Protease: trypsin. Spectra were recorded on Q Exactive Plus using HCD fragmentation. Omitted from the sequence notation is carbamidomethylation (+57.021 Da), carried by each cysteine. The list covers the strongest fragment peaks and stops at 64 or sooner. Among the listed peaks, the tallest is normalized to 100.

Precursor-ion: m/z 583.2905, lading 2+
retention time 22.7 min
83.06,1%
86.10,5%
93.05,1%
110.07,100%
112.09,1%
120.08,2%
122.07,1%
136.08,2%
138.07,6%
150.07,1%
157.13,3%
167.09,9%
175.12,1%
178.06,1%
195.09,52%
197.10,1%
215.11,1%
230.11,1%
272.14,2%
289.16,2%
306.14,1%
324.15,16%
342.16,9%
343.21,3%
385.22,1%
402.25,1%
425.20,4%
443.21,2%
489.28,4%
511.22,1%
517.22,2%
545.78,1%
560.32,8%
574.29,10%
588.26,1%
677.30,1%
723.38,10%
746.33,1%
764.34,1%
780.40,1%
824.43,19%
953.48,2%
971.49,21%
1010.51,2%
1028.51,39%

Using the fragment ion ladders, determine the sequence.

A neutral mass of 1164.566 Da follows from the precursor at m/z 583.2905 with charge 2+.

From a start of water plus a proton (19.018), the y ions read from the C-terminal end:
y 289.16: +270.14 = tentatively N + R, order unknown
y 402.25: +113.09 = L/I
y 489.28: +87.03 = S
y 560.32: +71.04 = A
y 723.38: +163.06 = Y
y 824.43: +101.05 = T
y 971.49: +147.06 = F
y 1028.51: +57.02 = G
Gap between the last y ion and the whole peptide (MH+): 137.06 = H

Starting from a proton (1.007), the b series reads from the N-terminus:
b2 195.09: +194.08 = tentatively G + H, order unknown
b3 342.16: +147.07 = F
b4 443.21: +101.05 = T
b6 677.30: +234.09 = tentatively A + Y, or F + S, order unknown
b7 764.34: +87.04 = S

Putting the steps together: HGFTYASL[gap 270.14]. This is not a full sequence. Leu and Ile weigh the same, so both are written L.

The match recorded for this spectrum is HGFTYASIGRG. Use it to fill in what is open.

GRG accounts for the 270.14 gap (calc. 270.144).
Its calculated mass is 1164.568 Da, and the precursor gives 1164.566.

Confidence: 99%
Peaks accounted for:
  289.16 y3
  402.25 y4
  489.28 y5
  560.32 y6
  723.38 y7
  824.43 y8
  971.49 y9
  1028.51 y10
  195.09 b2
  342.16 b3
  443.21 b4
  677.30 b6
  764.34 b7
  545.78 b10^2+
  215.11 y2-17
  272.14 y3-17
  385.22 y4-17
  953.48 y9-18
  1010.51 y10-18
  324.15 b3-18
  425.20 b4-18
  588.26 b5-18
  746.33 b7-18
  167.09 a2
  574.29 precursor-18^2+
  306.14 internal-GFT
  86.10 immonium L/I
  110.07 immonium H
  112.09 immonium R-17
  120.08 immonium F
  136.08 immonium Y